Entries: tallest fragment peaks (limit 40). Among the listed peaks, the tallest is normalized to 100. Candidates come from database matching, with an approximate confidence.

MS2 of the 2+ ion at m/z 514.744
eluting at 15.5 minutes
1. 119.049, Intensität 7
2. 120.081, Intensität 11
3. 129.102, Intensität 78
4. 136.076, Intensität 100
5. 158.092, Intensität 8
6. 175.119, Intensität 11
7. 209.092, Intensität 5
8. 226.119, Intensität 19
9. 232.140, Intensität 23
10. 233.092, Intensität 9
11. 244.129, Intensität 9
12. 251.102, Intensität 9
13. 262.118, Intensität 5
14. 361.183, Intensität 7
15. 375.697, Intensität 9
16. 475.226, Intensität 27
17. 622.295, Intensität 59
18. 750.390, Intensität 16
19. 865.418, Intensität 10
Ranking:
* YDKFNEGR (almost certain, 99%)
Modified residues: none | Chemical formula: C45H65N13O15 | Explained intensity: 72% | Bond coverage: 7 of 7 | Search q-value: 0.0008 | Stretches of unproven order: none
Matched peaks:
175.119 y1
232.140 y2
361.183 y3
475.226 y4
622.295 y5
750.390 y6
375.697 y6²⁺
865.418 y7
158.092 y1-NH3
251.102 a2
244.129 internal DK
262.118 internal FN
120.081 immonium F
136.076 immonium Y

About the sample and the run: Digestion enzyme: trypsin. For these measurements the instrument was Q Exactive.